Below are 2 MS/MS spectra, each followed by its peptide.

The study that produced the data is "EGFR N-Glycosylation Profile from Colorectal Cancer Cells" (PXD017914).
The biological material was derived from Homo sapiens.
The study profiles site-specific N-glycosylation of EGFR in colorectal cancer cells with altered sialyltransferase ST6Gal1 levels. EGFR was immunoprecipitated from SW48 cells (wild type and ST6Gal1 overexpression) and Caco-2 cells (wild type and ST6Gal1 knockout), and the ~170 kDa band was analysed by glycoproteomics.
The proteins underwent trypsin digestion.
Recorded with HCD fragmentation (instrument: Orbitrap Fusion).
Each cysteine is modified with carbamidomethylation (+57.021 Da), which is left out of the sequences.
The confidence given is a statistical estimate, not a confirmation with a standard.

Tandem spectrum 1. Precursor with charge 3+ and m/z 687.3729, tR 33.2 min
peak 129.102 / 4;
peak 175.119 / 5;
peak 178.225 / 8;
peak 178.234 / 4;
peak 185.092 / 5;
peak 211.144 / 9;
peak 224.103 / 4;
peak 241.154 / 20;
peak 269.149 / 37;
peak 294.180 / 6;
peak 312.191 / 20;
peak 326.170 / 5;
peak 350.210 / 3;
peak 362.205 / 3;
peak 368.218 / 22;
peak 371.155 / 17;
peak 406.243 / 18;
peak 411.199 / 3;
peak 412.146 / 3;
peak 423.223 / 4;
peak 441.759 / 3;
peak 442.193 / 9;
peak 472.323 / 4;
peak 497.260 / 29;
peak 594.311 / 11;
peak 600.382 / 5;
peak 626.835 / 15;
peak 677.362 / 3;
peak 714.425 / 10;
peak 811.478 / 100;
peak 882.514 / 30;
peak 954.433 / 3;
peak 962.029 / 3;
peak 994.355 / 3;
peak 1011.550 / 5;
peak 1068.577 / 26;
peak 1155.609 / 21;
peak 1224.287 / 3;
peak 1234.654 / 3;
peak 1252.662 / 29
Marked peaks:
mz,ion
175.119,y1 +R
472.323,y4 +ALL
600.382,y5 +Q
714.425,y6 +N
811.478,y7 +P
406.243,y7^2
882.514,y8 +A
441.759,y8^2
1011.550,y9 +E
1068.577,y10 +G
1155.609,y11 +S
1252.662,y12 +P
626.835,y12^2
677.362,y13^2 +T
269.149,b2 +[+26.0157]-EL
368.218,b3 +V
497.260,b4 +E
594.311,b5 +P
1234.654,y12-18
350.210,b3-18
241.154,a2
185.092,int. PS
211.144,int. PL
294.180,int. PLT-18
312.191,int. PLT
326.170,int. VEP
371.155,int. PSGE
411.199,int. APNQ
442.193,int. PSGEA
Putative IDs:
* [+26.0157]-ELVEPLTPSGEAPNQALLR | fairly confident
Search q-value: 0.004
Measured neutral mass: 2059.097 Da

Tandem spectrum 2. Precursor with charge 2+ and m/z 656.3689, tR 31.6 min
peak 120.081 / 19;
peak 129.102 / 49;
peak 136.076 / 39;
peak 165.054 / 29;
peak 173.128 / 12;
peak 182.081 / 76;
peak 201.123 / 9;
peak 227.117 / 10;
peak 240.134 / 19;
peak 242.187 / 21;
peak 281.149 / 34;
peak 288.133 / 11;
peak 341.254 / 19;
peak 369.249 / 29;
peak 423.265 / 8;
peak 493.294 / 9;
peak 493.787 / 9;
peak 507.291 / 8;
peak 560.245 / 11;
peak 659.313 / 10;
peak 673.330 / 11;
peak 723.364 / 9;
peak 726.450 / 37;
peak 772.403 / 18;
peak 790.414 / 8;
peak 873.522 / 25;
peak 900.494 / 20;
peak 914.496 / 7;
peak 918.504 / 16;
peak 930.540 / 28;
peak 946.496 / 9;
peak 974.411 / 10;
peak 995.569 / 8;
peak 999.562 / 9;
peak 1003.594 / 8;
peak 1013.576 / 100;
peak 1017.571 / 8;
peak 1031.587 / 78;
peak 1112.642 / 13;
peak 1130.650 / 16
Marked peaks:
mz,ion
182.081,y1 +Y
281.149,y2 +V
242.187,b2 +IK
341.254,b3 +V
726.450,b8
873.522,b9 +F
930.540,b10 +G
1031.587,b11 +T
1130.650,b12 +V
1013.576,b11-18
507.291,b11-18^2
1112.642,b12-18
1003.594,a11
173.128,int. TV-28
201.123,int. TV
120.081,imm. F
136.076,imm. Y
Putative IDs:
* IKVLGSGAFGTVY | confident
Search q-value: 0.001
Measured neutral mass: 1310.723 Da
Specificity: one end was not made by the enzyme